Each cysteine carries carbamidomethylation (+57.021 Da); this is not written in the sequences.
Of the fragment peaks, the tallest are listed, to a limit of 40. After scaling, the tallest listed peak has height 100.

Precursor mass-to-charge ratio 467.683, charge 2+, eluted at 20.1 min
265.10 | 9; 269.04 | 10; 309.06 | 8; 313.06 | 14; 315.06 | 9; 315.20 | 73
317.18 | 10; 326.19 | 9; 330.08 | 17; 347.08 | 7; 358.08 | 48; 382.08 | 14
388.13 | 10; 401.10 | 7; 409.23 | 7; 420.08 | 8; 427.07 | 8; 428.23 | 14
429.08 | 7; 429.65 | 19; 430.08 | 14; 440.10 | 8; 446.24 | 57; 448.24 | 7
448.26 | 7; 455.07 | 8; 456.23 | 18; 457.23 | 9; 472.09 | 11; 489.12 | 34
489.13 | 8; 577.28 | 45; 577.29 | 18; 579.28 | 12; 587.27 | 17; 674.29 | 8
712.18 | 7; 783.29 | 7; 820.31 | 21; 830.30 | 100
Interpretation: NY[Phospho]MMPAK, probability 99%
Mods: phosphorylation on Y2
Calculated mass: 933.3490 Da
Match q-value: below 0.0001
Protein match: Leucine--tRNA ligase, cytoplasmic (LARS1, Q9P2J5)
Location: 915-921
Protein's organism: Homo sapiens
Neutral mass: 933.351 Da
Residues the ladder does not order: P5-K7
Fragment annotation:
- y3, 315.20
- y4, 446.24
- b2, 358.08
- y5, 577.28
- b3, 489.12
- y6, 820.31
- a2, 330.08
- y4-H2O, 428.23
- b3-NH3, 472.09

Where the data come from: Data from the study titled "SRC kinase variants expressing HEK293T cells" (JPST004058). The sample material stems from Homo sapiens. Sample conditions: strain: HEK293T; material: cell lysate; extract: TiO2 phosphopeptide enrichment. Enzymatic digestion was performed using trypsin.